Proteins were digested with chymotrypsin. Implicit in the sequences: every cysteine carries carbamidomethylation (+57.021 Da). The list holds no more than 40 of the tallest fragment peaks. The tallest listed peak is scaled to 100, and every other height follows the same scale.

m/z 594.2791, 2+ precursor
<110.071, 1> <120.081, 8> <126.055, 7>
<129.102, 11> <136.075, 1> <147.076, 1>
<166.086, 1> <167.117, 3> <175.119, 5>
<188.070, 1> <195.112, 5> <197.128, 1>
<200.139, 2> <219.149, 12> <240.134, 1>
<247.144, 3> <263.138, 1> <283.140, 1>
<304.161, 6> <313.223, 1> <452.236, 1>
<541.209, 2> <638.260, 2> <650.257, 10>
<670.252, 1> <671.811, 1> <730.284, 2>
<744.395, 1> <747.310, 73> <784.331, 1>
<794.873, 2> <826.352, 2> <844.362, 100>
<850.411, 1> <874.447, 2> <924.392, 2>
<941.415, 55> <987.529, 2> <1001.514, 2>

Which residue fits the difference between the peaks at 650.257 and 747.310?
Taking the difference yields 97.053, in agreement with proline (P), residue mass 97.053.

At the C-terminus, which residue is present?
Arginine, symbol R.

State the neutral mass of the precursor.
1186.544 Da. Working: subtract the proton mass 1.00728 from the m/z, then multiply by 2.

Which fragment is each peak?
immonium F: 120.08
int. PP-CO: 167.12
y1: 175.12
int. PP: 195.11
int. VP: 197.13
a2: 219.15
b2: 247.14
y2: 304.16
int. PPGCE: 541.21
int. PPPGCE: 638.26
y5: 650.26
int. PPGCEE: 670.25
y6-NH3: 730.28
y6: 747.31
y7-H2O: 826.35
y7: 844.36
y8-NH3: 924.39
y8: 941.42

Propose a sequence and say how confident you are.
#1 FVPPPGCEER [high, 99%]

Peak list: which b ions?
b2.

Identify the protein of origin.
Nucleolar GTP-binding protein 2 (ngp-1, Q9XXN4), residues 474 to 483.